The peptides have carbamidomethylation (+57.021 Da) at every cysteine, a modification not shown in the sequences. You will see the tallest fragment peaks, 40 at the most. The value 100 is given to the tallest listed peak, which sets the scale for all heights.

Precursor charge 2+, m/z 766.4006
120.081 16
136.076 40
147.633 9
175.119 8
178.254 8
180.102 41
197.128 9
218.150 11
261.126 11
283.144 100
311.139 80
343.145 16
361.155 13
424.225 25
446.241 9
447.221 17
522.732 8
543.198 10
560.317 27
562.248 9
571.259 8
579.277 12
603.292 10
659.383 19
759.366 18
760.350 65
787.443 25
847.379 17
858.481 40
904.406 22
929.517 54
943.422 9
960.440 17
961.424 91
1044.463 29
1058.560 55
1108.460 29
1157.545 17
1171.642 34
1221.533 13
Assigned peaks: 1058.560 (y10), 929.517 (y9), 858.481 (y8), 1171.642 (y11), 560.317 (y5), 787.443 (y7), 659.383 (y6), 343.145 (b3-H2O), 361.155 (b3), 175.119 (y1)
Putative peptide: MTQLEAAQVGQVTR
Probability: 0.99
Calculated mass: 1530.7824 Da | Bond coverage: 8 of 13 | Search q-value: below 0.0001 | Order not shown by the fragments: M1-Q3, G10-T13
Probably mixed in: YFLM(ox)GGSPTDNNAK (2+), giving 218.150 (y2), 311.139 (b2), 424.225 (b3), 571.259 (b4), 759.366 (y7), 960.440 (y10)

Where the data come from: In terms of species, the sample is from Moorella thermoacetica ATCC 39073. Experimental condition: strain: ATCC 39073. Protease for the digest: trypsin. Note that the data were acquired on Orbitrap Fusion Lumos with HCD fragmentation.